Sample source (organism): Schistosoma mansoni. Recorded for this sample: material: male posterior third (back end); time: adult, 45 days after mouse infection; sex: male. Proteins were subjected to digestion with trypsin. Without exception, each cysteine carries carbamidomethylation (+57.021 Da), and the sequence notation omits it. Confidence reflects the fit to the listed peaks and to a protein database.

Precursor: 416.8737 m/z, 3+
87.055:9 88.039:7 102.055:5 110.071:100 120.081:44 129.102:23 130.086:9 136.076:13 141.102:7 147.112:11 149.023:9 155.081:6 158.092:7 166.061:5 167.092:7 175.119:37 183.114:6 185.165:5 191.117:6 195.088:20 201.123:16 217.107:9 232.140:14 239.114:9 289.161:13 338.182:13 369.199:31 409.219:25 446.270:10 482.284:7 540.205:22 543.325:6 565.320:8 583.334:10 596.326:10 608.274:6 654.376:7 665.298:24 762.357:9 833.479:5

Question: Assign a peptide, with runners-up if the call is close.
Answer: {"HGETDLNIHGR": "99%"}

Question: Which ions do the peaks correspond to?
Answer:
y1 +R 175.119
y2 +G 232.140
y3 +H 369.199
y4 +I 482.284
y5 +N 596.326
b2 +HG 195.088
b5 +ETD 540.205
y1-NH3 158.092
a2 167.092
imm N 87.055
imm D 88.039
imm E 102.055
imm H 110.071

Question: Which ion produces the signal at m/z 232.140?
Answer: The peak at m/z 232.140 belongs to y2, i.e. the last 2 residues (GR), charge 1+.

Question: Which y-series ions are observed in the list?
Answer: y1, y2, y3, y4 and y5.

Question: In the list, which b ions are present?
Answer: b2 and b5.

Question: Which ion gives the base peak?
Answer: Peak at m/z 110.071, assigned imm H: the immonium ion of histidine.